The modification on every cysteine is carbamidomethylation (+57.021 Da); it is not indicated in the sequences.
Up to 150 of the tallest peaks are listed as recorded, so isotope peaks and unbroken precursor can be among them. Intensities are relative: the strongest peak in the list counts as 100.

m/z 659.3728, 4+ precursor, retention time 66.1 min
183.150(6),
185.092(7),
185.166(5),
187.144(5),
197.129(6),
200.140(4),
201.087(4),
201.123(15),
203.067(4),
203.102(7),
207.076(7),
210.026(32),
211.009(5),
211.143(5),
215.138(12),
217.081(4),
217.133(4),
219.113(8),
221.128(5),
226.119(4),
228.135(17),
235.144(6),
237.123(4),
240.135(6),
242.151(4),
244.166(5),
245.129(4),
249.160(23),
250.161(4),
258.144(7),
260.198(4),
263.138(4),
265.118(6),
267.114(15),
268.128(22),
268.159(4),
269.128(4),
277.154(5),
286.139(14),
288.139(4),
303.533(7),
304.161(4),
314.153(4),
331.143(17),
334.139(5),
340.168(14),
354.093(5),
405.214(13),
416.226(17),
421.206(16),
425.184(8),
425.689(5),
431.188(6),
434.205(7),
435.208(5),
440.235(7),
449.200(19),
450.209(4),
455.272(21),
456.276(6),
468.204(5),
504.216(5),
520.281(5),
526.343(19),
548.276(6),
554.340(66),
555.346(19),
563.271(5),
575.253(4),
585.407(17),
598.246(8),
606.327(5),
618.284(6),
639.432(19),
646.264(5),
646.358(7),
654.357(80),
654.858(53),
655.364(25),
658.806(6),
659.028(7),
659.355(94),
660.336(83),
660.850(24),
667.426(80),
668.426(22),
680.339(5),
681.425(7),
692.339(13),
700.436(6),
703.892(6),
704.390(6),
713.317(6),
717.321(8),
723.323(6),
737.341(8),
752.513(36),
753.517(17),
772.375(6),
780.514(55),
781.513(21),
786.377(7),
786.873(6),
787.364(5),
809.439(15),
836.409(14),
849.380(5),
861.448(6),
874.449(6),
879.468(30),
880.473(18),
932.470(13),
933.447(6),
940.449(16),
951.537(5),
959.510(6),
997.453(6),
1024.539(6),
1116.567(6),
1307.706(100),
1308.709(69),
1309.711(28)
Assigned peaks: internal PST-H2O at 268.128, internal PST-H2O isotope at 269.128, internal PST at 286.139, internal PSTY at 449.200, b4 at 455.272, b4 isotope at 456.276, a5 at 526.343, b5 at 554.340, b5 isotope at 555.346, y5 at 585.407, a6 at 639.432, y12++ at 654.357, y12++ isotope at 654.858, y12++ 2nd isotope at 655.364, b6 at 667.426, b6 isotope at 668.426, y6 at 700.436, y13++ at 703.892, y13++ isotope at 704.390, a7 at 752.513, a7 isotope at 753.517, b7 at 780.514, b7 isotope at 781.513, y16++ at 879.468, y8 at 951.537, b18-NH3++ at 959.510, y12 at 1307.706, y12 isotope at 1308.709, y12 2nd isotope at 1309.711
Hits:
1. RVAQVIIPSTYVPGTTNHDIALLR 0.90
Modified residues: none | Molecular formula: C118H196N34O34 | Cleavages seen: 10 of 23 | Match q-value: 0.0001 | Neutral mass: 2633.462 Da | Residues the ladder does not order: R1-Q4, S9-Y11, P13-T16, N17-H18, I20-R24

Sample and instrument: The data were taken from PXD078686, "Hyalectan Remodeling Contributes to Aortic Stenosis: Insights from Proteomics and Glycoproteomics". Species of origin: Homo sapiens. Recorded for this sample: material: aortic valve leaflet; extract: 4 M guanidine hydrochloride extract (core matrisome), deglycosylated. Proteolysis: trypsin. Run on Q Exactive HF, fragmented with HCD.